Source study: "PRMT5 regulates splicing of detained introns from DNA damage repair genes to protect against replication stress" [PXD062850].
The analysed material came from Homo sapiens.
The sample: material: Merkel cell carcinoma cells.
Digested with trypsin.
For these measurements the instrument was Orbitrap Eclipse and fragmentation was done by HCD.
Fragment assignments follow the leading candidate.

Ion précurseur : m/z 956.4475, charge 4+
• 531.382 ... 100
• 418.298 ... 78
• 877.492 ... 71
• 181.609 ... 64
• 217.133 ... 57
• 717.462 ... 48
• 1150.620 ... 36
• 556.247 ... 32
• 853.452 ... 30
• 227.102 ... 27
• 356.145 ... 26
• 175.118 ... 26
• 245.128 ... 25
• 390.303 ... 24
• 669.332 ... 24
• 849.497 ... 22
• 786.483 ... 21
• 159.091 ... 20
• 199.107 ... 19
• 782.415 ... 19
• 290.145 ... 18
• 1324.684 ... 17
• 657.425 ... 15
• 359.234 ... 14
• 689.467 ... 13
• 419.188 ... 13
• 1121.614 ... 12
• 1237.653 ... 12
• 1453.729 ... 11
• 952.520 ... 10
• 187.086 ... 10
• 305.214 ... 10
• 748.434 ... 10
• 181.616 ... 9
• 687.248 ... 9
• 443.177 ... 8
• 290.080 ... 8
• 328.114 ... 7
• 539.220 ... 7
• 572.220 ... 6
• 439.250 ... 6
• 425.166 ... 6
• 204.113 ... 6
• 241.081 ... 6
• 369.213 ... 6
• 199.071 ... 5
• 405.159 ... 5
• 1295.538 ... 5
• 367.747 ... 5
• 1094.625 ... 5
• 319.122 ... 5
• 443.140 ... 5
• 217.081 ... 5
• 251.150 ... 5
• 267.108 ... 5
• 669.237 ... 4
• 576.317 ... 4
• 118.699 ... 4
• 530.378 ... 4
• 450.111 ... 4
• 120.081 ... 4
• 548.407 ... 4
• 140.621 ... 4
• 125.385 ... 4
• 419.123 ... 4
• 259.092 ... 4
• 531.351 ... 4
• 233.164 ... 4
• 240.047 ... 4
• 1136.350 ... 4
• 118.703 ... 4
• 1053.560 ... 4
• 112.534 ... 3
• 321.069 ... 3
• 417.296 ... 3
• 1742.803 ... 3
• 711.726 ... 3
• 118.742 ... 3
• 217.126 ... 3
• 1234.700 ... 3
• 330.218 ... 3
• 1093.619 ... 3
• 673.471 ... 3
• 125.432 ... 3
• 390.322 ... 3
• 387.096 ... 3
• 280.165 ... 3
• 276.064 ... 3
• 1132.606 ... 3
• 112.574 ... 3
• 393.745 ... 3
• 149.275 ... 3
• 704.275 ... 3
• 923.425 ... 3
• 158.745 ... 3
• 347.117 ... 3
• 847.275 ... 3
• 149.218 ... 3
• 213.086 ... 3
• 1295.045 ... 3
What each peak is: 175.118 [y1]; 290.145 [y2]; 419.188 [y3]; 556.247 [y4]; 669.332 [y5]; 782.415 [y6]; 853.452 [y7]; 952.520 [y8]; 1053.560 [y9]; 1150.620 [y10]; 1237.653 [y11]; 1324.684 [y12]; 1453.729 [y13]; 1742.803 [y15]; 1295.045 [y22^2]; 418.298 [b1]; 531.382 [b2]; 717.462 [b3]; 877.492 [b4]; 1121.614 [b6]; 1234.700 [b7]; 539.220 [y4-NH3]; 1132.606 [y10-H2O]; 390.303 [a1]; 689.467 [a3]; 849.497 [a4]; 1093.619 [a6]; 199.071 [internal ES-H2O]; 199.107 [internal PT]; 217.081 [internal ES]; 217.133 [internal PF-CO]; 227.102 [internal PE]; 241.081 [internal EE-H2O]; 245.128 [internal PF]; 251.150 [internal LH]; 259.092 [internal EE]; 267.108 [internal HE]; 276.064 [internal DC(cam)]; 290.080 [internal C(cam)E]; 319.122 [internal WC(cam)-CO]; 321.069 [internal C(cam)C(cam)]; 347.117 [internal WC(cam)]; 356.145 [internal PEE]; 369.213 [internal PTVA]; 405.159 [internal C(cam)PF]; 419.123 [internal C(cam)EE]; 443.177 [internal PEES]; 450.111 [internal C(cam)C(cam)E]; 572.220 [internal PEESE]; 687.248 [internal PEESED]; 120.081 [immonium F]; 159.091 [immonium W]; 305.214 [intact tag]; 1295.538 [y22^2 M+1]
Hits: {"(tmtpro)-IIWC(cam)PFIPEESEDC(cam)C(cam)EESSPTVALLHEDR": "99%"}
Elemental formula: C159[13C]7H253N39[15N]2O56S3; Theoretical neutral mass: 3821.7548 Da; Protein: Enhancer of mRNA-decapping protein 4 (EDC4, Q6P2E9); Position in protein: 235-263; Residues the ladder does not order: P5-F6, P8-C14, C15-E16